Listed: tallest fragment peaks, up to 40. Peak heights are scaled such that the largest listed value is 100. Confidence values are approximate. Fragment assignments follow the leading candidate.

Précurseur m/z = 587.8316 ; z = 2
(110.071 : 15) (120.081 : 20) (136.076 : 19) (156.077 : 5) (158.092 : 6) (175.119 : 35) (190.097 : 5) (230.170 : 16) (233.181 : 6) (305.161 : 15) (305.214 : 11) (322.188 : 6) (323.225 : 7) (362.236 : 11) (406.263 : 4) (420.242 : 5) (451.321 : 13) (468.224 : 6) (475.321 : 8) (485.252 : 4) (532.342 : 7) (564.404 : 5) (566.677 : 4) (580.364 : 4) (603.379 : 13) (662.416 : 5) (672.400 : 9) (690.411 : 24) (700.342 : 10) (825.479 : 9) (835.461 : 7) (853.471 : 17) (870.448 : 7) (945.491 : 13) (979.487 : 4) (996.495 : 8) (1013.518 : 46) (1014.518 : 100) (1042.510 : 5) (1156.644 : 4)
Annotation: 175.119 y1 +R, 322.188 y2 +F, 485.252 y3 +Y, 700.342 y6 +GAS, 362.236 b1 +[TMTpro]-G, 475.321 b2 +I, 532.342 b3 +G, 603.379 b4 +A, 690.411 b5 +S, 853.471 b6 +Y, 158.092 y1-NH3, 305.161 y2-NH3, 468.224 y3-NH3, 672.400 b5-H2O, 835.461 b6-H2O, 662.416 a5, 825.479 a6, 120.081 imm F, 136.076 imm Y, 305.214 cleaved tag
Proposed sequence: [TMTpro]-GIGASYFR, high, 99%
Mass error: +1.7 ppm | Bonds covered: 7 of 7 | Neutral mass: 1173.649 Da

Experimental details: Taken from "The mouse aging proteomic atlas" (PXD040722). The sample derives from Mus musculus. Sample conditions: strain: C57BL/6J; genotype: wild type; mixed in run: ages 6, 15, 24 and 30 months. The peptides result from digestion with trypsin. The instrument was Orbitrap Fusion Lumos.